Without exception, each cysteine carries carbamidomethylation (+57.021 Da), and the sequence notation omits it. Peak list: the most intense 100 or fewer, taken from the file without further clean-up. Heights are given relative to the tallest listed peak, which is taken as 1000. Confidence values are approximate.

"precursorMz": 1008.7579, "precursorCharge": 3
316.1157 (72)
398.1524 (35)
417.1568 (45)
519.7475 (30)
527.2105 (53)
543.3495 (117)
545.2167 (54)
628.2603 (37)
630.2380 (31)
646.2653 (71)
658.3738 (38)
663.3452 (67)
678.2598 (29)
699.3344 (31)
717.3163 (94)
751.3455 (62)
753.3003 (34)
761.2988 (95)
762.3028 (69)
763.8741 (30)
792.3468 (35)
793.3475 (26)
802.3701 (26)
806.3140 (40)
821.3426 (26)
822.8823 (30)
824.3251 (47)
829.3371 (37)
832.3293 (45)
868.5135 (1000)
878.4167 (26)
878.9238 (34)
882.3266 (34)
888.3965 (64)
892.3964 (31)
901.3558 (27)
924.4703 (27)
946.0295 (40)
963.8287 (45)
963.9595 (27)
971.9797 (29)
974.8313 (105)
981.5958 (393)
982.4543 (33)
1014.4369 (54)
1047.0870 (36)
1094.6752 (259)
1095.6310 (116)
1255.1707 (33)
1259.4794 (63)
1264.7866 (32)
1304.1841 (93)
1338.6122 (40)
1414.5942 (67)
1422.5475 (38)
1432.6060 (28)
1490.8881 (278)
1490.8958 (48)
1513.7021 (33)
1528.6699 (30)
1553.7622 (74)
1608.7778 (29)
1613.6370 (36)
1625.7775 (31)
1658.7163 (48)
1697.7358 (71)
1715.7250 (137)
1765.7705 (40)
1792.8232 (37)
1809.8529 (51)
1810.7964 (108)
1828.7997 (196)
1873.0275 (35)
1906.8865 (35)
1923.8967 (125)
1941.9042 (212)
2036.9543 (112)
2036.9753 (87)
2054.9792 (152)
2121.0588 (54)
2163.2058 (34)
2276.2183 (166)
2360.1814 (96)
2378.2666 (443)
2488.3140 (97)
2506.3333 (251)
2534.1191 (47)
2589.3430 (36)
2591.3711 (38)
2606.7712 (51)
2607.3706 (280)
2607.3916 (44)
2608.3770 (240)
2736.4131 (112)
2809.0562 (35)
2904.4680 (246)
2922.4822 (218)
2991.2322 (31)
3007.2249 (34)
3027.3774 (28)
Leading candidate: TCTQDAFCQFYTYANDNFNDPIYR
How sure: good
Could also be: none close
Elemental formula: C133H182N34O44S2 | Calculated mass: 3023.2491 Da | Matched intensity: 6% | Bond coverage: 9 of 23 | Residues whose order the peaks leave open: T1-Q4, D5-F7, C8-F10, A14-D16, F18-N19, D20-R24
Peaks accounted for:
519.7475 y8++
663.3452 y5
751.3455 y12++
806.3140 b7-H2O
824.3251 b7
924.4703 y7
1259.4794 b10
1338.6122 y11
1422.5475 b11
1765.7705 y14
2534.1191 y20

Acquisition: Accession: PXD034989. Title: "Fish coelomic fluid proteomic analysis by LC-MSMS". enzyme=trypsin. The measurements were made on timsTOF Pro.